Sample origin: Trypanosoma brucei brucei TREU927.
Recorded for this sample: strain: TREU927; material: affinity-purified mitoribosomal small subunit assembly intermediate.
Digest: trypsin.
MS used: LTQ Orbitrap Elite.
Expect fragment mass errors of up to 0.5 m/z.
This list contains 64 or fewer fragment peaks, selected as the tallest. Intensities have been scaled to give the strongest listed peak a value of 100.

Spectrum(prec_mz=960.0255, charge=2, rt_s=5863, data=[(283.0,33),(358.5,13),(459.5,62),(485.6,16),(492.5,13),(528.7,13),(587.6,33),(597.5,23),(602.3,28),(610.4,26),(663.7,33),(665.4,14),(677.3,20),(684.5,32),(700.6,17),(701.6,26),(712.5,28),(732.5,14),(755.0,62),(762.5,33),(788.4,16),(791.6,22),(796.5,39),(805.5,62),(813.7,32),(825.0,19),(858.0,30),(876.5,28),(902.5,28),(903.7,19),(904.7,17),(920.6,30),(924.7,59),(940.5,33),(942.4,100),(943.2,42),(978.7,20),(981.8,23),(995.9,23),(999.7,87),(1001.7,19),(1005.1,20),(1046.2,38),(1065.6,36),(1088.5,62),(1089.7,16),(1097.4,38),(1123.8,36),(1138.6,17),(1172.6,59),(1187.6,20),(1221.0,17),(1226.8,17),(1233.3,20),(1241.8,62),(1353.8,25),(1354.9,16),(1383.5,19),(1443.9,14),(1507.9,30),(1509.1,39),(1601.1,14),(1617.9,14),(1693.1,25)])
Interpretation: FYTPANLLGELLQGVAGR (prob. 90%)
PTMs: none; Molecular formula: C88H139N23O25; Calculated mass: 1918.0312 Da; Error: +2.7 ppm; Share of listed intensity explained: 25%; Neutral mass: 1918.036 Da; Order not shown by the fragments: F1-T3, P4-L8, G14-R18
Peak assignments: 283.0 a2, 459.5 y5, 587.6 y6, 677.3 b6-NH3, 700.6 y7, 813.7 y8, 902.5 b8-H2O, 920.6 b8, 942.4 y9, 999.7 y10, 1443.9 b13-NH3, 1507.9 y15